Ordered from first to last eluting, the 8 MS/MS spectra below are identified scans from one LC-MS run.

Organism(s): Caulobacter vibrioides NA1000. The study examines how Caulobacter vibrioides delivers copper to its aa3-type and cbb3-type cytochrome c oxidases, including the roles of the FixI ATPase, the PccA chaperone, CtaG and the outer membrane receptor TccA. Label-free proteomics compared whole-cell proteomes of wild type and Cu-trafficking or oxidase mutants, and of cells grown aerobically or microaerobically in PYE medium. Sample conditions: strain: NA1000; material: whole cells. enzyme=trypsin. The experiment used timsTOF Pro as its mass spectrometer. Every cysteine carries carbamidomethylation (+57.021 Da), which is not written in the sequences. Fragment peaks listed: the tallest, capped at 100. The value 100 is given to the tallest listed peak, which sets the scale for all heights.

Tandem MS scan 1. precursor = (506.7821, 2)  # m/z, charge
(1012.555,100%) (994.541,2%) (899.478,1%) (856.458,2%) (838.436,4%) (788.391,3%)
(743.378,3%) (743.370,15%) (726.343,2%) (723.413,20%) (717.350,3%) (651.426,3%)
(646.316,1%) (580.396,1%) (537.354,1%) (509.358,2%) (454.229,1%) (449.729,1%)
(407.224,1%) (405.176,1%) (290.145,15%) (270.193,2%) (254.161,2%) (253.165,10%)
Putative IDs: {"IRPGLADDR": "confident"}
Organism: Caulobacter vibrioides
Ion assignments: {"253.165": "b2-NH3+", "270.193": "b2+", "290.145": "y2+", "405.176": "y3+", "454.229": "int. PGLAD", "509.358": "a5+", "537.354": "b5+", "646.316": "y6+", "723.413": "b7+", "726.343": "y7-NH3+", "743.370": "y7+", "838.436": "b8+", "899.478": "y8+", "1012.555": "precursor+"}

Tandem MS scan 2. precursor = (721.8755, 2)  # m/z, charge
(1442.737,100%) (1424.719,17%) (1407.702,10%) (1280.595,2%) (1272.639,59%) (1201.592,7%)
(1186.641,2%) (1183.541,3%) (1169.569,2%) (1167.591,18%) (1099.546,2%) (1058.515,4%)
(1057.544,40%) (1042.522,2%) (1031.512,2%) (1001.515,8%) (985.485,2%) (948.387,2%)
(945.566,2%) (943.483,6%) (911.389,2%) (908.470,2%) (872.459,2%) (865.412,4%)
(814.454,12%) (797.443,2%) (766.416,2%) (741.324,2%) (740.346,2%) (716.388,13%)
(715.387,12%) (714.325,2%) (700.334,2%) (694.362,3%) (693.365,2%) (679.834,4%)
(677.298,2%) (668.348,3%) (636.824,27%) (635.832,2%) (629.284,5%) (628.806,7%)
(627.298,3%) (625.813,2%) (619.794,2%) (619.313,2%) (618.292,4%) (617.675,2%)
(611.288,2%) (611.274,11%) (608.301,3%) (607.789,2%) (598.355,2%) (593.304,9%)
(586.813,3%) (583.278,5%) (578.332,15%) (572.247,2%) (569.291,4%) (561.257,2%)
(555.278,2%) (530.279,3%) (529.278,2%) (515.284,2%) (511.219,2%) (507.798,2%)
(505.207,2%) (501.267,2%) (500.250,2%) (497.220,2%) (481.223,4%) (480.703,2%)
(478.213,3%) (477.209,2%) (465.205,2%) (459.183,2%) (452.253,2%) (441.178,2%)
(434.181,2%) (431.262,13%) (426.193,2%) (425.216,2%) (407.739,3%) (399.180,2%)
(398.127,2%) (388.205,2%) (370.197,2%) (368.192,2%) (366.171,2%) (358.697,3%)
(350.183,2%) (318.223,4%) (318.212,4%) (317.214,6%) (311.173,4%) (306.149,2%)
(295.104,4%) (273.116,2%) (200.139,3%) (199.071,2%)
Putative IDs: {"GLSQGGEVHFNGIK": "confident"}
Organism: Caulobacter vibrioides
Ion assignments: {"317.214": "y3+", "368.192": "b4-H2O+", "399.180": "int. HFN", "407.739": "y7++", "425.216": "b5-H2O+", "426.193": "b5-NH3+", "431.262": "y4+", "500.250": "b6+", "529.278": "y10++", "578.332": "y5+", "583.278": "b12-H2O++", "593.304": "y11++", "611.274": "b7-H2O+", "629.284": "b7+", "636.824": "y12++", "693.365": "y13++", "715.387": "y6+", "797.443": "y7-NH3+", "814.454": "y7+", "865.412": "b9+", "943.483": "y8+", "1057.544": "y10+", "1167.591": "y11-H2O+", "1183.541": "b12+", "1272.639": "y12+", "1442.737": "precursor+"}

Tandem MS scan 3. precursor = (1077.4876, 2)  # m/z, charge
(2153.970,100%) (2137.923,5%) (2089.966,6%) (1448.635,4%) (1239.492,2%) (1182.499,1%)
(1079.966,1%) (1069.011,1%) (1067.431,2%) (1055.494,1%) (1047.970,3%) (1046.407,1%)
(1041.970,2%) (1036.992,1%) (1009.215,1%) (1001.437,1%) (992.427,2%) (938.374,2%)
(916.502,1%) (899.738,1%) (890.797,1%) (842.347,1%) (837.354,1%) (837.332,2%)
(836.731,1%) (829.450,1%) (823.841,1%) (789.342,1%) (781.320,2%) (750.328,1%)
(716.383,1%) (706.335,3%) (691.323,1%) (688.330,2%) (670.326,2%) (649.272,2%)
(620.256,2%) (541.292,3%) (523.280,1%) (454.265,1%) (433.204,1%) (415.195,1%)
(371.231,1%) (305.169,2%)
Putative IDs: {"AVLSTSM(+15.99)PLGNETGMTDEER": "fairly confident"}
Organism: Caulobacter vibrioides
Ion assignments: {"371.231": "b4+", "415.195": "y3-H2O+", "433.204": "y3+", "454.265": "b5-H2O+", "541.292": "b6-H2O+", "649.272": "y5+", "688.330": "b7-H2O+", "706.335": "b7+", "789.342": "y14-H2O++", "837.332": "y7+", "938.374": "y8+", "992.427": "y18++", "1041.970": "y19++", "1067.431": "y9+", "1448.635": "y13+", "2153.970": "precursor+"}

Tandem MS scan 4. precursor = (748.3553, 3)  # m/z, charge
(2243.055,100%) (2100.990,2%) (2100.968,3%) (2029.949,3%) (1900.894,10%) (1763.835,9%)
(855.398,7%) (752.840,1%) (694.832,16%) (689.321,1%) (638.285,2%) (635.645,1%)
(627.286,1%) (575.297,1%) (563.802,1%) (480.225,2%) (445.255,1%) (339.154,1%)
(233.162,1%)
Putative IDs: {"AAAEHFIDIRPMSDDEAAQR": "fairly confident"}
Organism: Caulobacter vibrioides
Ion assignments: {"445.255": "y4+", "480.225": "b5+", "627.286": "b6+", "638.285": "y11++", "689.321": "y6+", "694.832": "y12++", "855.398": "b8+", "1763.835": "y15+", "1900.894": "y16+", "2029.949": "y17+", "2100.968": "y18+", "2243.055": "precursor+"}

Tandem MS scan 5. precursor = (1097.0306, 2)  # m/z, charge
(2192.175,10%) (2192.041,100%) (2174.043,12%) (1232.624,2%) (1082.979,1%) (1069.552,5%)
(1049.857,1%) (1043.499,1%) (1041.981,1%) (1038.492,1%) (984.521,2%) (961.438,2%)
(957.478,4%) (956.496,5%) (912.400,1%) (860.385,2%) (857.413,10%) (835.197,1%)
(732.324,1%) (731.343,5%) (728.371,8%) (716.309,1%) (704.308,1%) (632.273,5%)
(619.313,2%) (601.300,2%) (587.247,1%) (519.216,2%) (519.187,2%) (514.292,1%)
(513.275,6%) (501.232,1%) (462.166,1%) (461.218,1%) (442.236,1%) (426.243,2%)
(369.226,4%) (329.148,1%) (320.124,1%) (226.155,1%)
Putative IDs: {"MQSDGLVETYLVESQSGPPR": "confident"}
Organism: Caulobacter vibrioides
Ion assignments: {"369.226": "y3+", "426.243": "y4+", "462.166": "b4+", "513.275": "y5+", "519.187": "b5+", "632.273": "b6+", "728.371": "y7+", "731.343": "b7+", "857.413": "y8+", "860.385": "b8+", "956.496": "y9+", "961.438": "b9+", "1069.552": "y10+", "1232.624": "y11+"}

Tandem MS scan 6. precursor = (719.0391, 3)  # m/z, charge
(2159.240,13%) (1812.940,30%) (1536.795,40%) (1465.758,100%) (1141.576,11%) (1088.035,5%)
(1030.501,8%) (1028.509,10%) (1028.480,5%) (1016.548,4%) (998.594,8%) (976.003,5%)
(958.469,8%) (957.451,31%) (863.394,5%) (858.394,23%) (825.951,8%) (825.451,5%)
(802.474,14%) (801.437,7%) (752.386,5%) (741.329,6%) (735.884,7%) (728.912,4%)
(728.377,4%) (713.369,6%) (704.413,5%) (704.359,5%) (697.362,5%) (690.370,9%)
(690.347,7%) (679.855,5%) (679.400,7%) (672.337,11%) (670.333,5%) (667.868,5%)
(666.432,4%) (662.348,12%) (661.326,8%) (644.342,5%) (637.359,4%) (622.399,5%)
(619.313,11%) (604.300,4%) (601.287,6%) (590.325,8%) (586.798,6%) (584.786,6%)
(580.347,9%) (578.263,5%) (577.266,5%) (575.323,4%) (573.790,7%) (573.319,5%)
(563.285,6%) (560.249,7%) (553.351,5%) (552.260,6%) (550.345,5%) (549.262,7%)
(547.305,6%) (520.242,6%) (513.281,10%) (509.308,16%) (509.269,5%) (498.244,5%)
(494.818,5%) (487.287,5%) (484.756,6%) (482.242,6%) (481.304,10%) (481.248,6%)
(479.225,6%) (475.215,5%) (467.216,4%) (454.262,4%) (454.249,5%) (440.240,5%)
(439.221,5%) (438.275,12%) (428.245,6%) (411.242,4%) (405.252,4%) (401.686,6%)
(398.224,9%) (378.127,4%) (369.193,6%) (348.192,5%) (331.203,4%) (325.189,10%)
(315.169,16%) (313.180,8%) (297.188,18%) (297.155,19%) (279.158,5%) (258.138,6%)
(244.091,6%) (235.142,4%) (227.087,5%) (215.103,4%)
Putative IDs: {"GEGVYLAPGAVLAVGATMEHGR": "confident"}
Organism: Caulobacter vibrioides
Ion assignments: {"244.091": "b3+", "297.155": "int. APGA", "325.189": "int. PGAV", "348.192": "int. YLA", "369.193": "y3+", "479.225": "y9++", "498.244": "y4+", "509.308": "int. PGAVLA", "601.287": "b6-H2O+", "619.313": "b6+", "662.348": "a7+", "672.337": "b7-H2O+", "690.347": "b7+", "713.369": "precursor-NH3+++", "825.451": "y17++", "825.951": "y17++ isotope", "858.394": "y8+", "957.451": "y9+", "976.003": "y20-H2O++", "1028.480": "y10+", "1141.576": "y11+", "1465.758": "y15+", "1536.795": "y16+", "1812.940": "y18+"}

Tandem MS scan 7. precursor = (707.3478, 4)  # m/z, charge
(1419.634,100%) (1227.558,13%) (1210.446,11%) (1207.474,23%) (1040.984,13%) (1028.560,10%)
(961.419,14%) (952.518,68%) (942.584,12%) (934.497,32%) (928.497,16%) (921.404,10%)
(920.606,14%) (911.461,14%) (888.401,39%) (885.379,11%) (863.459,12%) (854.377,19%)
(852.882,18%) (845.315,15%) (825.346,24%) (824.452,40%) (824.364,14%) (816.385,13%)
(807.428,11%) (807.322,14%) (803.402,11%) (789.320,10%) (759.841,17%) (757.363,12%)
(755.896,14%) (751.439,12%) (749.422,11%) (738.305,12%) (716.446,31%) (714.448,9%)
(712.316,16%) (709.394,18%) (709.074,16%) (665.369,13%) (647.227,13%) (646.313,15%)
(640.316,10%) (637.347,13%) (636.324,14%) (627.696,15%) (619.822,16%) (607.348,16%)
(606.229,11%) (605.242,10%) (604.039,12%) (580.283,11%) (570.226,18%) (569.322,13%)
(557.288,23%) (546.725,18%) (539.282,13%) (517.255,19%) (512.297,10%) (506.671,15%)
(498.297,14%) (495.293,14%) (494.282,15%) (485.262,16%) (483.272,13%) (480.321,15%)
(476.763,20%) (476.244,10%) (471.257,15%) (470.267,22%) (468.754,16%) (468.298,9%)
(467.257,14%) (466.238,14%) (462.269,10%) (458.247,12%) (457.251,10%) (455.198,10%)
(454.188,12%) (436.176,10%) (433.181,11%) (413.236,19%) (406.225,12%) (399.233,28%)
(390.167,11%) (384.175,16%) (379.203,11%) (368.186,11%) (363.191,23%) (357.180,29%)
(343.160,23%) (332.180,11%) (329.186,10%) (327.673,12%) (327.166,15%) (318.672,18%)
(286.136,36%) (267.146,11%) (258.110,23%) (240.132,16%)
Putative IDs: {"ELDKAPLGQVADAVIVDMHCEATSEK": "fairly confident"}
Organism: Caulobacter vibrioides
Ion assignments: {"258.110": "int. ADA", "318.672": "b6-H2O++", "327.673": "b6++", "357.180": "int. VADA", "363.191": "y3+", "476.763": "b9++", "495.293": "int. PLGQV", "517.255": "y5-H2O+", "539.282": "b5-H2O+", "546.725": "y9++", "557.288": "b5+", "636.324": "b6-H2O+", "646.313": "y6-H2O+", "749.422": "b7-H2O+", "757.363": "y21+++", "759.841": "y13++", "807.322": "y7-NH3+", "807.428": "b8-NH3+", "824.452": "b8+", "852.882": "y15++", "888.401": "y16++", "934.497": "b9-H2O+", "952.518": "b9+", "961.419": "y8+", "1207.474": "y10+", "1419.634": "y12+"}

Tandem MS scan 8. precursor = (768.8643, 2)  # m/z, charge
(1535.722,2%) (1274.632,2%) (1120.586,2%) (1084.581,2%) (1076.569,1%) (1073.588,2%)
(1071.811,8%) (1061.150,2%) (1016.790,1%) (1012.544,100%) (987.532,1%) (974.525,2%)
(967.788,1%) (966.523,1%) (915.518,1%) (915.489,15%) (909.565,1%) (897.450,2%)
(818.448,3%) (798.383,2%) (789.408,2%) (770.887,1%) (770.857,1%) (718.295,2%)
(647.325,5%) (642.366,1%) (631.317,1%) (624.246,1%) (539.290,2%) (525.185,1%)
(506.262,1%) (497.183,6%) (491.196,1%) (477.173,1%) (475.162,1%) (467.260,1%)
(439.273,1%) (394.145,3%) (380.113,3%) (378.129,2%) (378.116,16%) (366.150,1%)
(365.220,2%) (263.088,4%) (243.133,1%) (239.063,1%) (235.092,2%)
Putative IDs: {"MMDFPPGLSALSDR": "fairly confident"}
Organism: Caulobacter vibrioides
Ion assignments: {"235.092": "a2+", "263.088": "b2+", "365.220": "int. PPGL", "378.116": "b3+", "394.145": "int. MDF", "491.196": "int. MDFP", "525.185": "b4+", "818.448": "y8+", "915.489": "y9+", "1012.544": "y10+", "1274.632": "y12+"}